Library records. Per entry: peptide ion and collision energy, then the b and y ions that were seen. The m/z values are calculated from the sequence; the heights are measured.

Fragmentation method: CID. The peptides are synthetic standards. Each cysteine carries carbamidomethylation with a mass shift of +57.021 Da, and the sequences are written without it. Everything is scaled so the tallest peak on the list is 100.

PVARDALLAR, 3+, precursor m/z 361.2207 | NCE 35
175.119=6(y1) 180.124=1(y3++) 197.128=5(b2) 212.637=1(b4++) 236.666=1(y4++) 246.156=6(y2) 268.166=1(b3) 270.150=6(b5++) 272.184=1(y5++) 305.669=5(b6++)
329.698=1(y6++) 359.240=1(y3) 407.748=1(y7++) 418.753=1(b8++) 424.267=1(b4) 443.267=100(y8++) 454.272=1(b9++) 472.324=3(y4) 492.801=38(y9++) 539.294=1(b5)
543.361=3(y5) 610.331=3(b6) 658.388=1(y6) 723.415=2(b7) 836.499=1(b8) 907.536=1(b9)

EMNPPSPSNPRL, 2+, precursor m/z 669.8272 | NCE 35
261.090=2(b2) 288.203=1(y2) 342.195=1(y6++) 375.133=5(b3) 385.256=17(y3) 434.238=2(y8++) 472.186=1(b4) 482.764=100(y9++) 499.299=3(y4) 539.786=26(y10++)
569.239=1(b5) 586.331=2(y5) 604.280=4(b11++) 605.306=1(y11++) 656.271=6(b6) 683.383=35(y6) 753.324=1(b7) 770.416=3(y7) 840.356=1(b8) 867.468=11(y8)
954.399=5(b9) 964.521=25(y9) 1051.451=1(b10) 1078.564=5(y10) 1209.604=1(y11)

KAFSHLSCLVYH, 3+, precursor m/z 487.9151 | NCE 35
156.077=14(y1) 174.108=1(b3++) 200.139=1(b2) 266.150=1(y4++) 286.153=6(b5++) 319.140=12(y2) 342.695=10(b6++) 346.165=3(y5++) 347.208=1(b3) 386.211=9(b7++)
389.681=3(y6++) 418.208=7(y3) 434.240=2(b4) 446.223=15(y7++) 466.226=5(b8++) 514.753=15(y8++) 522.768=14(b9++) 531.293=9(y4) 558.269=8(y9++) 571.299=28(b5)
572.303=31(b10++) 631.803=32(y10++) 653.834=20(b11++) 667.322=100(y11++) 684.383=2(b6) 691.323=17(y5) 771.415=1(b7) 778.355=37(y6) 891.439=6(y7) 931.445=1(b8)
1028.498=1(y8) 1044.530=1(b9) 1115.530=1(y9) 1143.598=1(b10)

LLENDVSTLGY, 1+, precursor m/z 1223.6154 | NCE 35
352.187=1(y3) 356.218=1(b3) 453.234=1(y4) 470.261=2(b4) 540.266=5(y5) 585.288=10(b5) 639.335=14(y6) 684.356=25(b6) 754.362=9(y7) 771.388=9(b7)
868.405=14(y8) 872.436=27(b8) 985.520=100(b9) 997.447=7(y9) 1042.542=32(b10) 1110.531=1(y10)

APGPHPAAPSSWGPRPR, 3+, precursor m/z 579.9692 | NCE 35
169.097=1(b2) 175.119=1(y1) 226.119=1(b3) 263.166=1(y4++) 272.172=2(y2) 279.145=1(b6++) 291.677=1(y5++) 314.664=1(b7++) 323.171=1(b4) 350.182=1(b8++)
384.717=1(y6++) 428.233=1(y7++) 428.273=1(y3) 442.225=3(b10++) 460.230=8(b5) 471.749=1(y8++) 520.275=1(y9++) 525.326=2(y4) 582.347=1(y5) 591.312=5(y11++)
607.291=1(b13++) 628.320=1(b7) 639.839=100(y12++) 699.357=3(b8) 708.368=10(y13++) 733.868=2(b15++) 756.895=16(y14++) 768.426=1(y6) 782.394=1(b16++) 785.405=15(y15++)
796.410=1(b9) 833.932=1(y16++) 855.458=1(y7) 883.442=1(b10) 942.490=1(y8) 970.474=1(b11) 1039.543=1(y9) 1110.580=1(y10) 1156.553=1(b12) 1181.617=1(y11)
1213.575=1(b13) 1278.670=1(y12) 1310.628=1(b14) 1415.729=1(y13)

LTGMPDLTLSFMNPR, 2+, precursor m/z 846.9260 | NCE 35
272.160=6(b3) 272.172=6(y2) 386.215=6(y3) 403.201=7(b4) 483.247=1(y8++) 500.254=1(b5) 517.255=6(y4) 539.789=1(y9++) 597.303=2(y10++) 615.281=3(b6)
645.829=28(y11++) 664.324=13(y5) 711.349=5(y12++) 728.365=6(b7) 739.860=5(y13++) 751.356=25(y6) 790.384=6(y14++) 829.412=10(b8) 864.440=16(y7) 942.496=6(b9)
965.487=19(y8) 1029.529=3(b10) 1078.571=7(y9) 1176.597=2(b11) 1193.598=4(y10) 1290.651=100(y11) 1307.637=6(b12) 1421.680=10(b13) 1421.692=10(y12) 1478.713=3(y13)

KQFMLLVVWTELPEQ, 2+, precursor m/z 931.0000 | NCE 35
276.119=2(y2) 373.172=84(y3) 404.229=6(b3) 480.291=3(b8++) 486.256=21(y4) 535.270=18(b4) 573.331=7(b9++) 615.298=16(y5) 623.854=2(b10++) 648.354=18(b5)
688.376=15(b11++) 716.346=24(y6) 744.918=21(b12++) 761.438=33(b6) 793.444=29(b13++) 857.965=28(b14++) 860.506=83(b7) 902.425=100(y7) 959.575=64(b8) 1001.494=57(y8)
1100.562=24(y9) 1145.654=32(b9) 1213.646=10(y10) 1246.702=8(b10) 1326.730=4(y11) 1375.744=8(b11) 1457.771=10(y12) 1488.828=30(b12) 1585.881=4(b13) 1604.839=8(y13)
1714.924=1(b14)

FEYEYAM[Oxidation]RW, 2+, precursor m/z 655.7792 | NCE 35
205.097=4(y1) 277.118=58(b2) 361.198=19(y2) 371.671=1(y5++) 436.192=1(y6++) 440.182=23(b3) 508.234=28(y3) 517.724=42(y7++) 553.734=42(b8++) 569.224=31(b4)
579.271=62(y4) 582.245=6(y8++) 732.288=17(b5) 742.334=84(y5) 803.325=12(b6) 871.377=49(y6) 950.360=9(b7) 1034.440=100(y7) 1106.461=26(b8) 1163.483=3(y8)

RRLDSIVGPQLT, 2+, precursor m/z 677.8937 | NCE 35
233.150=1(y2) 313.210=12(b2) 361.208=2(y3) 371.222=1(b6++) 420.756=2(b7++) 426.294=4(b3) 449.267=4(b8++) 458.261=13(y4) 515.282=15(y5) 541.320=100(b4)
561.823=85(b10++) 599.843=1(y11++) 614.351=27(y6) 618.365=95(b11++) 628.353=19(b5) 727.435=2(y7) 741.437=5(b6) 814.467=25(y8) 840.505=15(b7) 897.526=8(b8)
929.494=1(y9) 994.579=1(b9) 1042.578=1(y10) 1122.638=2(b10) 1198.679=2(y11) 1235.722=1(b11)

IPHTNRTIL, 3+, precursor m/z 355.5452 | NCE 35
132.102=4(y1) 174.605=1(b3++) 211.144=1(b2) 225.129=1(b4++) 245.186=1(y2) 282.150=1(b5++) 346.234=1(y3) 348.203=1(b3) 360.201=1(b6++) 410.725=5(b7++)
427.746=1(y7++) 449.251=1(b4) 467.267=29(b8++) 476.272=100(y8++) 502.335=1(y4) 563.294=1(b5) 616.378=1(y5) 717.425=1(y6) 719.395=1(b6) 820.442=1(b7)
854.484=1(y7)

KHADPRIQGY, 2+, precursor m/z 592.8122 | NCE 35
182.081=1(y1) 239.103=1(y2) 266.161=3(b2) 275.143=1(b5++) 337.198=1(b3) 353.193=1(b6++) 367.161=1(y3) 367.203=1(y6++) 409.735=1(b7++) 452.225=31(b4)
473.764=1(b8++) 480.245=1(y4) 502.275=5(b9++) 528.765=100(y9++) 549.278=1(b5) 636.346=1(y5) 705.379=1(b6) 733.399=71(y6) 818.463=1(b7) 848.426=3(y7)
919.463=7(y8) 946.522=1(b8) 1003.543=1(b9) 1056.522=3(y9)

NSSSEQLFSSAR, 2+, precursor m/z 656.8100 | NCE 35
202.082=12(b2) 246.156=8(y2) 289.114=3(b3) 333.188=36(y3) 376.146=3(b4) 420.220=100(y4) 469.241=6(y8++) 505.189=10(b5) 512.757=3(y9++) 556.273=8(y10++)
567.289=92(y5) 599.789=19(y11++) 633.247=12(b6) 680.373=37(y6) 746.332=34(b7) 808.431=46(y7) 893.400=32(b8) 937.474=29(y8) 980.432=12(b9) 1024.506=45(y9)
1067.464=7(b10) 1111.538=44(y10) 1138.501=3(b11)

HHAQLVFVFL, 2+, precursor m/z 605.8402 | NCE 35
275.125=1(b2) 279.170=30(y2) 343.690=1(b6++) 346.162=1(b3) 378.239=4(y3) 417.224=13(b7++) 466.759=59(b8++) 474.221=1(b4) 525.307=16(y4) 540.293=100(b9++)
587.305=4(b5) 624.376=2(y5) 686.373=26(b6) 737.460=1(y6) 833.442=17(b7) 865.518=1(y7) 932.510=69(b8) 936.555=1(y8) 1073.614=1(y9) 1079.578=2(b9)